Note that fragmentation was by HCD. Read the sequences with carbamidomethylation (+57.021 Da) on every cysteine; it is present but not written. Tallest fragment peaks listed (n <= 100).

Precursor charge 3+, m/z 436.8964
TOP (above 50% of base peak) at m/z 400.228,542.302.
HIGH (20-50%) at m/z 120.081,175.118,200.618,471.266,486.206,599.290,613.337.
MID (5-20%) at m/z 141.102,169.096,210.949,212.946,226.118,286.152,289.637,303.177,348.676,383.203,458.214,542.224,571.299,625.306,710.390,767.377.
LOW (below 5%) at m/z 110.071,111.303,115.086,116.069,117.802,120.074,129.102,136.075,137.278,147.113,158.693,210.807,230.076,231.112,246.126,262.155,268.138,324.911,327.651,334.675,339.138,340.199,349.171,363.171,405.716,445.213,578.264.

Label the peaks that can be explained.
{"Imm-H": 110.071, "Imm-F": 120.081, "int(PA-CO)": 141.102, "int(PA)": 169.096, "y1": 175.118, "y3(2+)": 200.618, "int(PQ)": 226.118, "y2-NH3": 286.152, "y2": 303.177, "b4": 339.138, "b7(2+)": 348.676, "y3-NH3": 383.203, "y3": 400.228, "a5": 458.214, "y4": 471.266, "b5": 486.206, "y5": 542.302, "a6": 571.299, "b6": 599.290, "y6": 613.337, "y7": 710.390, "b8": 767.377}

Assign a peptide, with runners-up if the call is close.
1) SGGHFIPAAAPQR, probability 99%

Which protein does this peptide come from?
Esterase OVCA2 (OVCA2, Q8WZ82), residues 203 to 215.

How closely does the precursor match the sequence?
Calculation gives m/z 436.8984, hence an error of -4.7 ppm.

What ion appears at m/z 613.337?
The ion at m/z 613.337 is y6, corresponding to the last 6 residues (AAAPQR), charge 1+.

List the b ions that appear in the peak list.
b4, b5, b6, b7 and b8.